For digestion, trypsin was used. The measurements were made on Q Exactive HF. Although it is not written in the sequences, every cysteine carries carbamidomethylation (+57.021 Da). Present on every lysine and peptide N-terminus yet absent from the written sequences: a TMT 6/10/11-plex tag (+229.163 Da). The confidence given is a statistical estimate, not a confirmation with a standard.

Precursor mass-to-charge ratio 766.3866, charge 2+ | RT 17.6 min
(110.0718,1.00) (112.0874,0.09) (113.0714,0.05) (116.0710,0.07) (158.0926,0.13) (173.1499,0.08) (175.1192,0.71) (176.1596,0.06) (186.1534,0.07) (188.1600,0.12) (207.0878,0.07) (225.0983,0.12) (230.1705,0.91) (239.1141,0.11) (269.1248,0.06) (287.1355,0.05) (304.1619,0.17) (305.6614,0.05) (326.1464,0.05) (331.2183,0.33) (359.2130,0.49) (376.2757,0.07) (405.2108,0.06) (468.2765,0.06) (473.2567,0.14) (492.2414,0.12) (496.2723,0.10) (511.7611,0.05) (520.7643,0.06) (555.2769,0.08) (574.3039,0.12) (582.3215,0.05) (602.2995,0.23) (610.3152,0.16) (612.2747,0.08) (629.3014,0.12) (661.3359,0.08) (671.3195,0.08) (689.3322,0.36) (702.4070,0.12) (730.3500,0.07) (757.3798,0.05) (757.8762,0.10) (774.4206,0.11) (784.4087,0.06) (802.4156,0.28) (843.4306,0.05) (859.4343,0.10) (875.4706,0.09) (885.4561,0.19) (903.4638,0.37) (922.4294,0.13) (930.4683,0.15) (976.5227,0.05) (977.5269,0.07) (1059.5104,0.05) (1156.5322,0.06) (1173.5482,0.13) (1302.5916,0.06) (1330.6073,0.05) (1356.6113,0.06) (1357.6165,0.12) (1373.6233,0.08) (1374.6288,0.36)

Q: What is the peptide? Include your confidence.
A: ENESLTHSTER (prob. 99%)

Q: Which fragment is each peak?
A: 110.0718 [imm(H)]; 112.0874 [imm(R-NH3)]; 158.0926 [y1-NH3]; 175.1192 [y1]; 207.0878 [int. HS-H2O]; 225.0983 [int. HS]; 230.1705 [whole tag]; 239.1141 [int. TH]; 287.1355 [y2-NH3]; 304.1619 [y2]; 326.1464 [int. THS]; 331.2183 [a1]; 359.2130 [b1]; 405.2108 [y3]; 473.2567 [b2]; 492.2414 [y4]; 511.7611 [b7-H2O(2+)]; 520.7643 [b7(2+)]; 555.2769 [b8-H2O(2+)]; 574.3039 [a3]; 602.2995 [b3]; 612.2747 [y5-NH3]; 629.3014 [y5]; 661.3359 [a4]; 671.3195 [b4-H2O]; 689.3322 [b4]; 730.3500 [y6]; 757.3798 [precursor-H2O(2+)]; 757.8762 [precursor-NH3(2+)]; 774.4206 [a5]; 784.4087 [b5-H2O]; 802.4156 [b5]; 843.4306 [y7]; 875.4706 [a6]; 885.4561 [b6-H2O]; 903.4638 [b6]; 930.4683 [y8]; 1059.5104 [y9]; 1156.5322 [y10-NH3]; 1173.5482 [y10]

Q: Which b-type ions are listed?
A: b1, b2, b3, b4, b5, b6 and b7.

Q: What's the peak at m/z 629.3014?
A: That's y5 at m/z 629.3014, in other words the last 5 residues (HSTER), charge 1+.

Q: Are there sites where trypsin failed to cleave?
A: Count: 0.

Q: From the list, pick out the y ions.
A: y1, y2, y3, y4, y5, y6, y7, y8, y9 and y10.